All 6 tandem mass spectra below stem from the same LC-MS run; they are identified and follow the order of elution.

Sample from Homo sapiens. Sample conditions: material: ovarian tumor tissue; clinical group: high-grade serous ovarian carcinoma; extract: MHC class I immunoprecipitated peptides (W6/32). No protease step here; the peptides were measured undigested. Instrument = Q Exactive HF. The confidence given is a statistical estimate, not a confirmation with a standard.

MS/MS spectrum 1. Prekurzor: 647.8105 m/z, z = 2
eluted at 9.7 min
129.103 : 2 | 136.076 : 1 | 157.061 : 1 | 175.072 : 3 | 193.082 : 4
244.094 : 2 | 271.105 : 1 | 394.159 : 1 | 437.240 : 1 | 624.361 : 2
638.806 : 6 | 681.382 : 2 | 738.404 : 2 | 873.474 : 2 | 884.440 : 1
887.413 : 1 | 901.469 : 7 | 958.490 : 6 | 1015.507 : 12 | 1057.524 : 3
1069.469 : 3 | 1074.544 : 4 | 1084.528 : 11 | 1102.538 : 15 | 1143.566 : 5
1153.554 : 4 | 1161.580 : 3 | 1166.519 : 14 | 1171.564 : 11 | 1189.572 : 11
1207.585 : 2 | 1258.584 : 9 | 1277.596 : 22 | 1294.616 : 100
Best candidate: KPRNQGGYGGSSS
P(correct): 0.99
Modified residues: none
Mass error: +0.2 ppm
Share of listed intensity explained: 81%
Measured neutral mass: 1293.606 Da
Order not fixed by the main ion series: R3-Q5
What each peak is:
129.103 : 2 = none | 136.076 : 1 = immonium Y | 157.061 : 1 = none | 175.072 : 3 = y2-H2O | 193.082 : 4 = y2
244.094 : 2 = none | 271.105 : 1 = none | 394.159 : 1 = y5 | 437.240 : 1 = none | 624.361 : 2 = b5
638.806 : 6 = prec-H2O++ | 681.382 : 2 = b6 | 738.404 : 2 = b7 | 873.474 : 2 = a8 | 884.440 : 1 = b8-NH3
887.413 : 1 = none | 901.469 : 7 = b8 | 958.490 : 6 = b9 | 1015.507 : 12 = b10 | 1057.524 : 3 = none
1069.469 : 3 = y11 | 1074.544 : 4 = a11 | 1084.528 : 11 = b11-H2O | 1102.538 : 15 = b11 | 1143.566 : 5 = none
1153.554 : 4 = none | 1161.580 : 3 = a12 | 1166.519 : 14 = y12 | 1171.564 : 11 = b12-H2O | 1189.572 : 11 = b12
1207.585 : 2 = none | 1258.584 : 9 = none | 1277.596 : 22 = none | 1294.616 : 100 = prec

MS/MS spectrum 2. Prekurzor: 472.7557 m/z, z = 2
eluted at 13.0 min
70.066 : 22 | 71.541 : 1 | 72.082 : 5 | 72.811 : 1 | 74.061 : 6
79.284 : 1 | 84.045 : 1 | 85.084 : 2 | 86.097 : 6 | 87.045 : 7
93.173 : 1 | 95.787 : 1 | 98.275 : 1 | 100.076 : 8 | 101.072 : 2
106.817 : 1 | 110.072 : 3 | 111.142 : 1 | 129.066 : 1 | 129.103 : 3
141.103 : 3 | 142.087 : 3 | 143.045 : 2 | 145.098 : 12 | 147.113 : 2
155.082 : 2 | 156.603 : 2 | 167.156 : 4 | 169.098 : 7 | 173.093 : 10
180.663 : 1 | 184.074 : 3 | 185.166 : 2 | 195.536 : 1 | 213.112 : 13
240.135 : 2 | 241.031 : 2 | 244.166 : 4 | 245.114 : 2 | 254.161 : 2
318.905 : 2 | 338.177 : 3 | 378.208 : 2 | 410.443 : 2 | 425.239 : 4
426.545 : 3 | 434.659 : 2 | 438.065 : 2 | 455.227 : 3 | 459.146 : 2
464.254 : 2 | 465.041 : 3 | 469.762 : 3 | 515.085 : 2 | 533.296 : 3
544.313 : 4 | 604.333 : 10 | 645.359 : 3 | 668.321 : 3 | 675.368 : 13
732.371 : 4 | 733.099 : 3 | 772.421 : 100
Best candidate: ATPAATTSPK
P(correct): 0.99
Modified residues: none
Mass error: -0.6 ppm
Share of listed intensity explained: 60%
Species: Homo sapiens
Measured neutral mass: 943.497 Da
Order not fixed by the main ion series: A1-T2, T6-S8
What each peak is:
70.066 : 22 = immonium P | 71.541 : 1 = none | 72.082 : 5 = none | 72.811 : 1 = none | 74.061 : 6 = immonium T
79.284 : 1 = none | 84.045 : 1 = none | 85.084 : 2 = none | 86.097 : 6 = none | 87.045 : 7 = none
93.173 : 1 = none | 95.787 : 1 = none | 98.275 : 1 = none | 100.076 : 8 = none | 101.072 : 2 = none
106.817 : 1 = none | 110.072 : 3 = none | 111.142 : 1 = none | 129.066 : 1 = none | 129.103 : 3 = y1-H2O
141.103 : 3 = internal PA-CO | 142.087 : 3 = none | 143.045 : 2 = none | 145.098 : 12 = a2 | 147.113 : 2 = y1
155.082 : 2 = b2-H2O | 156.603 : 2 = none | 167.156 : 4 = none | 169.098 : 7 = internal PA | 173.093 : 10 = b2
180.663 : 1 = none | 184.074 : 3 = none | 185.166 : 2 = none | 195.536 : 1 = none | 213.112 : 13 = none
240.135 : 2 = internal PAA | 241.031 : 2 = none | 244.166 : 4 = y2 | 245.114 : 2 = none | 254.161 : 2 = none
318.905 : 2 = none | 338.177 : 3 = none | 378.208 : 2 = none | 410.443 : 2 = none | 425.239 : 4 = none
426.545 : 3 = none | 434.659 : 2 = none | 438.065 : 2 = none | 455.227 : 3 = none | 459.146 : 2 = none
464.254 : 2 = none | 465.041 : 3 = none | 469.762 : 3 = none | 515.085 : 2 = none | 533.296 : 3 = y5
544.313 : 4 = none | 604.333 : 10 = y6 | 645.359 : 3 = none | 668.321 : 3 = none | 675.368 : 13 = y7
732.371 : 4 = none | 733.099 : 3 = none | 772.421 : 100 = y8

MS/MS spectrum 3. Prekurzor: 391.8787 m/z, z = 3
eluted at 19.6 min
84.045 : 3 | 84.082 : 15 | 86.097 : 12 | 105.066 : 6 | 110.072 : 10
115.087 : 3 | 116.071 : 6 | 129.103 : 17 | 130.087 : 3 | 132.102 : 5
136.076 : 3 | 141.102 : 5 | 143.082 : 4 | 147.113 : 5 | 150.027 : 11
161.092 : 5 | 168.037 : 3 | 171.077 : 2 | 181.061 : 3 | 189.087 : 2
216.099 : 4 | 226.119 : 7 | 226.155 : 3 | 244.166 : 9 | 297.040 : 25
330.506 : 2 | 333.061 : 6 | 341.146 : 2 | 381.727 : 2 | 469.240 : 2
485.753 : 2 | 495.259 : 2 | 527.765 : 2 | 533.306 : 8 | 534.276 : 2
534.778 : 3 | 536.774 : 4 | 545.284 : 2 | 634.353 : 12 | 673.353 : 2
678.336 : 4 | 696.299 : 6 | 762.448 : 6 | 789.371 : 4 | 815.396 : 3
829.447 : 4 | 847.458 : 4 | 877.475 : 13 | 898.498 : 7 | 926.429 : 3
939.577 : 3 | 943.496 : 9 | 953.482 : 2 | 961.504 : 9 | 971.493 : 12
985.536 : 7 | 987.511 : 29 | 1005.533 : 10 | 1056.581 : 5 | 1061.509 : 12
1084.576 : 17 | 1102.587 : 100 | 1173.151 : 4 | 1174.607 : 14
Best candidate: APQDKTSRSAL
P(correct): 0.99
Modified residues: none
Mass error: -0.6 ppm
Share of listed intensity explained: 49%
Species: Homo sapiens
Measured neutral mass: 1172.614 Da
Order not fixed by the main ion series: S7-S9
What each peak is:
84.045 : 3 = immonium Q-NH3 | 84.082 : 15 = immonium K-NH3 | 86.097 : 12 = immonium L/I | 105.066 : 6 = none | 110.072 : 10 = none
115.087 : 3 = none | 116.071 : 6 = none | 129.103 : 17 = none | 130.087 : 3 = none | 132.102 : 5 = y1
136.076 : 3 = none | 141.102 : 5 = a2 | 143.082 : 4 = none | 147.113 : 5 = none | 150.027 : 11 = none
161.092 : 5 = internal TS-CO | 168.037 : 3 = none | 171.077 : 2 = internal TS-H2O | 181.061 : 3 = none | 189.087 : 2 = internal TS
216.099 : 4 = none | 226.119 : 7 = internal PQ | 226.155 : 3 = none | 244.166 : 9 = none | 297.040 : 25 = none
330.506 : 2 = none | 333.061 : 6 = none | 341.146 : 2 = internal PQD | 381.727 : 2 = y7++ | 469.240 : 2 = internal PQDK
485.753 : 2 = none | 495.259 : 2 = none | 527.765 : 2 = none | 533.306 : 8 = y5 | 534.276 : 2 = none
534.778 : 3 = none | 536.774 : 4 = none | 545.284 : 2 = none | 634.353 : 12 = y6 | 673.353 : 2 = none
678.336 : 4 = none | 696.299 : 6 = none | 762.448 : 6 = y7 | 789.371 : 4 = none | 815.396 : 3 = none
829.447 : 4 = none | 847.458 : 4 = none | 877.475 : 13 = y8 | 898.498 : 7 = none | 926.429 : 3 = none
939.577 : 3 = none | 943.496 : 9 = a9 | 953.482 : 2 = b9-H2O | 961.504 : 9 = none | 971.493 : 12 = b9
985.536 : 7 = none | 987.511 : 29 = none | 1005.533 : 10 = y9 | 1056.581 : 5 = none | 1061.509 : 12 = none
1084.576 : 17 = y10-H2O | 1102.587 : 100 = y10 | 1173.151 : 4 = none | 1174.607 : 14 = none

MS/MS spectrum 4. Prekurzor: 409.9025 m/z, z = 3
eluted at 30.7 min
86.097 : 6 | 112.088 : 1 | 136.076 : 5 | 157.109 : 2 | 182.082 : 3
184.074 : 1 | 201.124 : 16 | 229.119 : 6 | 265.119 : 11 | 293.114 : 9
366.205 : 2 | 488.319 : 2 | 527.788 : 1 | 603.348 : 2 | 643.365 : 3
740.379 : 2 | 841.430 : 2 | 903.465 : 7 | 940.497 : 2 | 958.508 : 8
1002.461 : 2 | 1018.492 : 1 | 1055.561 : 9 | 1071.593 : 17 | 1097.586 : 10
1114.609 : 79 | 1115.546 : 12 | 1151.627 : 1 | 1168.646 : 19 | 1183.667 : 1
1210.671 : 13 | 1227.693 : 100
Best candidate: RPAGSRDTVRL
P(correct): 0.90
Modified residues: none
Mass error: +1.1 ppm
Share of listed intensity explained: 38%
Species: Homo sapiens
Measured neutral mass: 1226.686 Da
Order not fixed by the main ion series: P2-R6, R10-L11
What each peak is:
86.097 : 6 = immonium L/I | 112.088 : 1 = immonium R-NH3 | 136.076 : 5 = none | 157.109 : 2 = none | 182.082 : 3 = none
184.074 : 1 = none | 201.124 : 16 = none | 229.119 : 6 = none | 265.119 : 11 = none | 293.114 : 9 = none
366.205 : 2 = none | 488.319 : 2 = y4 | 527.788 : 1 = y10-NH3++ | 603.348 : 2 = y5 | 643.365 : 3 = none
740.379 : 2 = b7 | 841.430 : 2 = b8 | 903.465 : 7 = none | 940.497 : 2 = b9 | 958.508 : 8 = none
1002.461 : 2 = none | 1018.492 : 1 = none | 1055.561 : 9 = none | 1071.593 : 17 = y10 | 1097.586 : 10 = none
1114.609 : 79 = none | 1115.546 : 12 = none | 1151.627 : 1 = none | 1168.646 : 19 = none | 1183.667 : 1 = none
1210.671 : 13 = none | 1227.693 : 100 = prec

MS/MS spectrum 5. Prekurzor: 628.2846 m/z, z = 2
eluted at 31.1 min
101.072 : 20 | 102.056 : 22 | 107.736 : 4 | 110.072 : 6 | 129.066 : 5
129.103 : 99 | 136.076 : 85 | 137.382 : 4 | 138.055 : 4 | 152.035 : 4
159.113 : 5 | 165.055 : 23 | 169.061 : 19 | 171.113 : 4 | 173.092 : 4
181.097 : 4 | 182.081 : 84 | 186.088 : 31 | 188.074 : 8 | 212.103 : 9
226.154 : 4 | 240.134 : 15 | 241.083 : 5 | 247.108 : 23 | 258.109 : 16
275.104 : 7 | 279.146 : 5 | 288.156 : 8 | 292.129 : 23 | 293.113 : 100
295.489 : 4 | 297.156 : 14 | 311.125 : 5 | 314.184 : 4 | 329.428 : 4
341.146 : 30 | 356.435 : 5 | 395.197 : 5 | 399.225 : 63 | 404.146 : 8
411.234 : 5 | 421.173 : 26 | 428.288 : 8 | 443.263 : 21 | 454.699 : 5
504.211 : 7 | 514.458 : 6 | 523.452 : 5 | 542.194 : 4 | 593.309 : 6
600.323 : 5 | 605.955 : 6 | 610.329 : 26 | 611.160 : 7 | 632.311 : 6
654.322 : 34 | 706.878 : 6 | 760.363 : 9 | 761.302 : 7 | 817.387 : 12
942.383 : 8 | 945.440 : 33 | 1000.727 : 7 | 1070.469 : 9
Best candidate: GQKPNEYQEY
P(correct): 0.99
Modified residues: none
Mass error: +2.4 ppm
Share of listed intensity explained: 57%
Species: Homo sapiens
Measured neutral mass: 1254.555 Da
Order not fixed by the main ion series: G1-Q2, N5-E6
What each peak is:
101.072 : 20 = immonium Q | 102.056 : 22 = immonium E | 107.736 : 4 = none | 110.072 : 6 = none | 129.066 : 5 = none
129.103 : 99 = none | 136.076 : 85 = immonium Y | 137.382 : 4 = none | 138.055 : 4 = none | 152.035 : 4 = none
159.113 : 5 = none | 165.055 : 23 = none | 169.061 : 19 = b2-NH3 | 171.113 : 4 = none | 173.092 : 4 = none
181.097 : 4 = none | 182.081 : 84 = y1 | 186.088 : 31 = b2 | 188.074 : 8 = none | 212.103 : 9 = internal PN
226.154 : 4 = internal KP | 240.134 : 15 = none | 241.083 : 5 = none | 247.108 : 23 = none | 258.109 : 16 = internal QE
275.104 : 7 = none | 279.146 : 5 = none | 288.156 : 8 = none | 292.129 : 23 = internal YQ | 293.113 : 100 = y2-H2O
295.489 : 4 = none | 297.156 : 14 = b3-NH3 | 311.125 : 5 = y2 | 314.184 : 4 = b3 | 329.428 : 4 = none
341.146 : 30 = internal PNE | 356.435 : 5 = none | 395.197 : 5 = none | 399.225 : 63 = none | 404.146 : 8 = none
411.234 : 5 = b4 | 421.173 : 26 = y3-H2O | 428.288 : 8 = none | 443.263 : 21 = none | 454.699 : 5 = none
504.211 : 7 = internal PNEY | 514.458 : 6 = none | 523.452 : 5 = none | 542.194 : 4 = none | 593.309 : 6 = none
600.323 : 5 = none | 605.955 : 6 = none | 610.329 : 26 = none | 611.160 : 7 = none | 632.311 : 6 = none
654.322 : 34 = b6 | 706.878 : 6 = none | 760.363 : 9 = none | 761.302 : 7 = none | 817.387 : 12 = b7
942.383 : 8 = y7 | 945.440 : 33 = b8 | 1000.727 : 7 = none | 1070.469 : 9 = y8

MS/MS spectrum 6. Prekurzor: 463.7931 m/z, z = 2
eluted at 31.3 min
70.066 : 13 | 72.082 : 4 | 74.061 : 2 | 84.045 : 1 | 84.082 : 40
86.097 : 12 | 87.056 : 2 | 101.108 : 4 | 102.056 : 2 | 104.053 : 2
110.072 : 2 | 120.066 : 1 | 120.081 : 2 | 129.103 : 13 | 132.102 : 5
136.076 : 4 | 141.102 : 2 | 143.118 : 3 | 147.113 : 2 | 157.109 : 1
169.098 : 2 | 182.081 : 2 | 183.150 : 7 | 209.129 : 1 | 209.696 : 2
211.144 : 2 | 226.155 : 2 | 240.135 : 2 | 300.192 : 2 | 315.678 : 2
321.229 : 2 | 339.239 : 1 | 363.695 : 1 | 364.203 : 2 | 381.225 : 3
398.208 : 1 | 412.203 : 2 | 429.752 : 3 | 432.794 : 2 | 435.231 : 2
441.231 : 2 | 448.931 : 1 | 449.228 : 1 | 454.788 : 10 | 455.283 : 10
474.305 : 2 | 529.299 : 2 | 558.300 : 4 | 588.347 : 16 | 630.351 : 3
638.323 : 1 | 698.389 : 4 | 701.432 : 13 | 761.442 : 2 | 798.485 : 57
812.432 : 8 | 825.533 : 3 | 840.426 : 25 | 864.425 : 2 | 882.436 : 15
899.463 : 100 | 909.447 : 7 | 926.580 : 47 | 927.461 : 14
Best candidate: KPINVRVT
P(correct): 0.95
Modified residues: none
Mass error: +0.8 ppm
Share of listed intensity explained: 47%
Measured neutral mass: 925.572 Da
Order not fixed by the main ion series: V5-V7
What each peak is:
70.066 : 13 = immonium P | 72.082 : 4 = immonium V | 74.061 : 2 = immonium T | 84.045 : 1 = none | 84.082 : 40 = immonium K-NH3
86.097 : 12 = immonium L/I | 87.056 : 2 = immonium N | 101.108 : 4 = a1 | 102.056 : 2 = y1-H2O | 104.053 : 2 = none
110.072 : 2 = none | 120.066 : 1 = y1 | 120.081 : 2 = none | 129.103 : 13 = none | 132.102 : 5 = none
136.076 : 4 = none | 141.102 : 2 = none | 143.118 : 3 = none | 147.113 : 2 = none | 157.109 : 1 = none
169.098 : 2 = none | 182.081 : 2 = none | 183.150 : 7 = none | 209.129 : 1 = b2-NH3 | 209.696 : 2 = none
211.144 : 2 = none | 226.155 : 2 = b2 | 240.135 : 2 = none | 300.192 : 2 = none | 315.678 : 2 = none
321.229 : 2 = b3-H2O | 339.239 : 1 = b3 | 363.695 : 1 = none | 364.203 : 2 = none | 381.225 : 3 = none
398.208 : 1 = none | 412.203 : 2 = none | 429.752 : 3 = none | 432.794 : 2 = none | 435.231 : 2 = none
441.231 : 2 = none | 448.931 : 1 = none | 449.228 : 1 = none | 454.788 : 10 = prec-H2O++ | 455.283 : 10 = prec-NH3++
474.305 : 2 = y4 | 529.299 : 2 = none | 558.300 : 4 = none | 588.347 : 16 = y5 | 630.351 : 3 = none
638.323 : 1 = none | 698.389 : 4 = none | 701.432 : 13 = y6 | 761.442 : 2 = none | 798.485 : 57 = y7
812.432 : 8 = none | 825.533 : 3 = none | 840.426 : 25 = none | 864.425 : 2 = none | 882.436 : 15 = none
899.463 : 100 = none | 909.447 : 7 = none | 926.580 : 47 = prec | 927.461 : 14 = none